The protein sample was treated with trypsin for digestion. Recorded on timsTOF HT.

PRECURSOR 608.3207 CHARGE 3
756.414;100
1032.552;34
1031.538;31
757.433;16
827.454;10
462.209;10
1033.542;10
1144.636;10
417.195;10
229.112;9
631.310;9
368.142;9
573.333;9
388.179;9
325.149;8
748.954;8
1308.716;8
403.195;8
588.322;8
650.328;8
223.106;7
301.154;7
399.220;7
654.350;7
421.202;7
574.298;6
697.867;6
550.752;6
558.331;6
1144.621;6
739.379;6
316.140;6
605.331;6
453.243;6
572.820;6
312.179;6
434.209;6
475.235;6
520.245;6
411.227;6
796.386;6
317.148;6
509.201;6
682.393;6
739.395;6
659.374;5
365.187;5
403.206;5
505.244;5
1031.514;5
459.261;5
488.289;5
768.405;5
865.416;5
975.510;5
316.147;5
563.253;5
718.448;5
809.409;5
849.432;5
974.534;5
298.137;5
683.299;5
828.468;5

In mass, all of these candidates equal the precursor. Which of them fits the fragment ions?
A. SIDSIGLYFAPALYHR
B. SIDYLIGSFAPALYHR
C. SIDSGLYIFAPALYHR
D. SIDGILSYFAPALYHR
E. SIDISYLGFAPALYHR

Answer: E
Count of matched b and y ions: 10 for A, 9 for B, 10 for C, 9 for D and 14 for E.

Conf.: confident, 99%
Marked peaks: 298.137 is b3-H2O; 312.179 is y2; 316.147 is b3; 411.227 is b4-H2O; 475.235 is y3; 572.820 is y10 2+; 588.322 is y4; 654.350 is y11 2+; 659.374 is y5; 697.867 is y12 2+; 739.395 is y6-NH3; 756.414 is y6; 827.454 is y7; 849.432 is b8; 974.534 is y8; 1031.538 is y9; 1144.621 is y10